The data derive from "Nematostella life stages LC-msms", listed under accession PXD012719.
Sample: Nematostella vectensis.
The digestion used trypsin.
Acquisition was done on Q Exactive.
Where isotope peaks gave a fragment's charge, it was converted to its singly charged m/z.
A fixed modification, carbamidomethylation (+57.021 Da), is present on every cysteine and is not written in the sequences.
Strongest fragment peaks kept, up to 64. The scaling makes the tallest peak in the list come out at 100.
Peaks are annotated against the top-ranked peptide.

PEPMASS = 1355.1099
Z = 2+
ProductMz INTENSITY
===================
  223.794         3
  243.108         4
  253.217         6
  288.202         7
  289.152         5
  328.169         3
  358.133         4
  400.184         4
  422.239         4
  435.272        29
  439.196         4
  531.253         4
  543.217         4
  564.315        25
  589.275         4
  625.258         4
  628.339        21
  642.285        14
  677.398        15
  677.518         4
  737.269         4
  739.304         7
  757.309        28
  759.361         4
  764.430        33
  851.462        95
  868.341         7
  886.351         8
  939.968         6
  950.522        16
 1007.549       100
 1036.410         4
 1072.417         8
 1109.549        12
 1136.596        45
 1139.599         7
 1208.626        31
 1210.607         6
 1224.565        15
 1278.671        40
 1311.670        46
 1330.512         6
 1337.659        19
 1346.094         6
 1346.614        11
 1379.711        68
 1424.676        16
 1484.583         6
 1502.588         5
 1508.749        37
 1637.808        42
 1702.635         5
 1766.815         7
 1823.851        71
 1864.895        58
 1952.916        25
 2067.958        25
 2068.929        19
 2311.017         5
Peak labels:
  288.202 y2 +LR
  435.272 y3 +F
  564.315 y4 +E
  677.398 y5 +L
  764.430 y6 +S
  851.462 y7 +S
  950.522 y8 +V
  1007.549 y9 +G
  1136.596 y10 +E
  1278.671 y12 +AA
  1379.711 y13 +T
  1508.749 y14 +E
  1637.808 y15 +E
  1823.851 y17 +GE
  1952.916 y18 +E
  2067.958 y19 +D
  400.184 b4
  642.285 b7 +GGQ
  757.309 b8 +D
  886.351 b9 +E
  1072.417 b11 +GE
  1330.512 b13 +EE
  1502.588 b15 +TA
  439.196 b5-H2O
  625.258 b7-NH3
  739.304 b8-H2O
  868.341 b9-H2O
  1484.583 b15-H2O
  1346.094 precursor-H2O 2+
  1346.614 precursor-NH3 2+
  243.108 int. QGG
Sequences that fit:
1. VGDQGGQDEGEEETAAEGVSSLEFLR | 0.99
Elemental formula: C111H173N31O48; Precursor mass error: +0.1 ppm; Intensity explained: 71%; Taxon: Nematostella vectensis; Neutral mass: 2708.205 Da; Residues whose order the peaks leave open: V1-Q4, G5-Q7, G10-E11, L25-R26